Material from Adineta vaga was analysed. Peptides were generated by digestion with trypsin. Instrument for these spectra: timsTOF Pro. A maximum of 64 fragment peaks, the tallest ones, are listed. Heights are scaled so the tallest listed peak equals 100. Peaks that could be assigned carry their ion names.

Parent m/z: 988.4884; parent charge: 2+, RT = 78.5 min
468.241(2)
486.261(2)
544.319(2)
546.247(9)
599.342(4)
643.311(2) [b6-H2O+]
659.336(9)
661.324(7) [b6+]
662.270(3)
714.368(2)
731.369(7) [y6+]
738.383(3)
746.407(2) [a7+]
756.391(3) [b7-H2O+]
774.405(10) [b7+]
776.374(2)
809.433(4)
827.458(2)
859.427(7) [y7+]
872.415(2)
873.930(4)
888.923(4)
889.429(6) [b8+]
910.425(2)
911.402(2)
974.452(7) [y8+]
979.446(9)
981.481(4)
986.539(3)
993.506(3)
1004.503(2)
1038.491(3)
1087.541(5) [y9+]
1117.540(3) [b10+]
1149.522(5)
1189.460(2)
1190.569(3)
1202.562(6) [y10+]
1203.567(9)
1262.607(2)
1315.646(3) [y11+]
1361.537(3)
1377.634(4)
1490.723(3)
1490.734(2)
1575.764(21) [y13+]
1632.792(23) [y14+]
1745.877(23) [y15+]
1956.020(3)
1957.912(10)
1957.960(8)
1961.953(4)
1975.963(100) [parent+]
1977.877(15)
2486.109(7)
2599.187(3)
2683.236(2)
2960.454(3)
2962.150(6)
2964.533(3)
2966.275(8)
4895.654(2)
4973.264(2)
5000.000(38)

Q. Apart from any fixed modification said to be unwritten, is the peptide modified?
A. No, nothing to report.

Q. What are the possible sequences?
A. TELGPYLDLDQALDEQR - secure

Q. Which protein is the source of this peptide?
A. FH1/FH2 domain-containing protein 3 (EDS130_LOCUS7565, A0A813WHS2, Adineta ricciae), residues 94 to 110; number of other genes with the same peptide: 1.

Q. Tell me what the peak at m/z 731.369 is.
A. The ion y6+ accounts for m/z 731.369: the last 6 residues (ALDEQR), charge 1+.